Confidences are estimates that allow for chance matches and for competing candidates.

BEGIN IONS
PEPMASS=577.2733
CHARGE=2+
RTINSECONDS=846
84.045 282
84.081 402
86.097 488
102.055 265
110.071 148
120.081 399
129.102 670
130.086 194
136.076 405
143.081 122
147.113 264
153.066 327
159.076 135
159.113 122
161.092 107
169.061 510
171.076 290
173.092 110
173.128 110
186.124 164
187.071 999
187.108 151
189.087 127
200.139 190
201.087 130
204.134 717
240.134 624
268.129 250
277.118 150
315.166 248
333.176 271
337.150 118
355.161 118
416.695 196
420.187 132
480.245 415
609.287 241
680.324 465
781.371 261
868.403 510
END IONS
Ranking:
* EGVSTAEFEGK (99%)
Mods: none
Bond coverage: 9 of 10
Precursor neutral mass: 1152.532 Da
Order not fixed by the main ion series: E1-G2
What each peak is: {"E-H2O immonium": 84.045, "K-NH3 immonium": 84.081, "a1": 102.055, "F immonium": 120.081, "y1-H2O": 129.102, "y1-NH3": 130.086, "y1": 147.113, "a2": 159.076, "ST-CO internal": 161.092, "b2-H2O": 169.061, "ST-H2O internal": 171.076, "TA internal": 173.092, "y2-H2O": 186.124, "b2": 187.071, "y2-NH3": 187.108, "ST internal": 189.087, "AE internal": 201.087, "y2": 204.134, "b3-H2O": 268.129, "EF internal": 277.118, "y3-H2O": 315.166, "y3": 333.176, "b4-H2O": 355.161, "y4": 480.245, "y5": 609.287, "y6": 680.324, "y7": 781.371, "y8": 868.403}

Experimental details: Protein digestion was performed with trypsin. Instrument: Q Exactive (fragmentation by HCD).